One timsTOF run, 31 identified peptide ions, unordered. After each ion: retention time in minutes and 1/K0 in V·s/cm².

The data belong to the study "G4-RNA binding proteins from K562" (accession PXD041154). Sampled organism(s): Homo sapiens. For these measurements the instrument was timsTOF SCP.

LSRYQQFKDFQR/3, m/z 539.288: 17.1 min, 1/K0 0.821
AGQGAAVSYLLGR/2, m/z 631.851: 28.4 min, 1/K0 0.933
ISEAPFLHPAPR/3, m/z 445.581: 20.8 min, 1/K0 0.777
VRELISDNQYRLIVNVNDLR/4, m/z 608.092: 30.7 min, 1/K0 0.852
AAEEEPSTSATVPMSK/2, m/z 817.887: 15.7 min, 1/K0 1.021
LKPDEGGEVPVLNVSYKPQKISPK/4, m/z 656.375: 21.8 min, 1/K0 0.938
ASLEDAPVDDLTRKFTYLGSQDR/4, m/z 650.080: 32.6 min, 1/K0 0.883
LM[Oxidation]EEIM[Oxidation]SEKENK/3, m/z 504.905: 10.0 min, 1/K0 0.793
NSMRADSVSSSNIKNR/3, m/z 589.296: 9.8 min, 1/K0 0.881
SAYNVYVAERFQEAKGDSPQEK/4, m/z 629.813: 22.3 min, 1/K0 0.898
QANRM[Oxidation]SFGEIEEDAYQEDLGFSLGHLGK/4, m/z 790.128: 34.9 min, 1/K0 1.012
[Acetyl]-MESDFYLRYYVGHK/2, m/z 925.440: 33.6 min, 1/K0 1.147
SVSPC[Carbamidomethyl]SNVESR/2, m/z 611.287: 10.9 min, 1/K0 0.897
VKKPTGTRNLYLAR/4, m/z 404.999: 11.5 min, 1/K0 0.784
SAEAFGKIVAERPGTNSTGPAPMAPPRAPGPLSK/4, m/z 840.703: 23.0 min, 1/K0 1.046
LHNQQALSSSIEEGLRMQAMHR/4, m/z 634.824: 25.8 min, 1/K0 0.877
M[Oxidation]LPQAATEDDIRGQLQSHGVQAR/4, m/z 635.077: 23.4 min, 1/K0 0.909
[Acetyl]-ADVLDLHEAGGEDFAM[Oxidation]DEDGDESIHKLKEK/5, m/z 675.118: 26.7 min, 1/K0 0.913
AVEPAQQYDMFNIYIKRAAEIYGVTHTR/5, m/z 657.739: 39.6 min, 1/K0 0.892
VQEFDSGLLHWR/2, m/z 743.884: 30.8 min, 1/K0 1.034
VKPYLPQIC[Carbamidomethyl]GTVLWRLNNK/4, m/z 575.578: 32.4 min, 1/K0 0.866
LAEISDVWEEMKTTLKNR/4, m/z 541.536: 36.1 min, 1/K0 0.816
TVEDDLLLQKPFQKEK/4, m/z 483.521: 24.5 min, 1/K0 0.795
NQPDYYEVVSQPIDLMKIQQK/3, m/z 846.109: 34.9 min, 1/K0 1.041
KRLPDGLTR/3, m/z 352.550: 10.4 min, 1/K0 0.717
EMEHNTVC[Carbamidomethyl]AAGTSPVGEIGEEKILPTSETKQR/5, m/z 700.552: 22.1 min, 1/K0 0.972
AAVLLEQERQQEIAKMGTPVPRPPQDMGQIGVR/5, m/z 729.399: 26.9 min, 1/K0 1.012
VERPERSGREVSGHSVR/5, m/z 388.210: 6.7 min, 1/K0 0.742
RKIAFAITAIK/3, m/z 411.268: 20.5 min, 1/K0 0.739
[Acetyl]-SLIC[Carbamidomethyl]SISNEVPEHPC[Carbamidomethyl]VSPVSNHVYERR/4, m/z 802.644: 30.4 min, 1/K0 0.885
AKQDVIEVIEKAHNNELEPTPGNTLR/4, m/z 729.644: 26.3 min, 1/K0 0.929